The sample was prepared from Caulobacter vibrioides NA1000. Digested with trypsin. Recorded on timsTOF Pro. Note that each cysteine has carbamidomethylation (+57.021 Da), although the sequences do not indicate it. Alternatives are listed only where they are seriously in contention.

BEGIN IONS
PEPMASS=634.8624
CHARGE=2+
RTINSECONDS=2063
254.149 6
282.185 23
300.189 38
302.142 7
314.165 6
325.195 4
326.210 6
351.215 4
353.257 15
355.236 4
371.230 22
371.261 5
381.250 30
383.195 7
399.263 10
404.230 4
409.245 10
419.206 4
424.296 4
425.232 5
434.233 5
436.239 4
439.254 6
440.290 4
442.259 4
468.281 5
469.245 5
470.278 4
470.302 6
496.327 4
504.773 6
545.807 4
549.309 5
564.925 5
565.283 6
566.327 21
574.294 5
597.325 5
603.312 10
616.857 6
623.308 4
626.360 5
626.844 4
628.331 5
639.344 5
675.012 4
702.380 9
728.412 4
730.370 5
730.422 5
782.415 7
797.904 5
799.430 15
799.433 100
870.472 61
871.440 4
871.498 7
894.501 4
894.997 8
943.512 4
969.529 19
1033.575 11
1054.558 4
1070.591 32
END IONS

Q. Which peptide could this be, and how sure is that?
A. VVTVAPVGELER
Confidence: confident

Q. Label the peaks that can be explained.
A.
  254.149 internal-PVG
  282.185 b3-H2O
  300.189 b3
  371.230 internal-VTVA
  381.250 b4-H2O
  383.195 internal-PVGE
  399.263 b4
  470.302 b5
  603.312 y5
  626.360 parent-NH3 2+
  702.380 y6
  782.415 y7-NH3
  799.430 y7
  870.472 y8
  969.529 y9
  1070.591 y10

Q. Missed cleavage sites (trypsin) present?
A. No missed sites.

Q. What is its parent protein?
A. ABC transporter ATP-binding protein (CCNA_02404, A0A0H3C8Z9), residues 236 to 247.

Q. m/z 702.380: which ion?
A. The peak at m/z 702.380 comes from y6, that is, the last 6 residues (VGELER), charge 1+.

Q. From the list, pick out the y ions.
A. y5, y6, y7, y8, y9 and y10.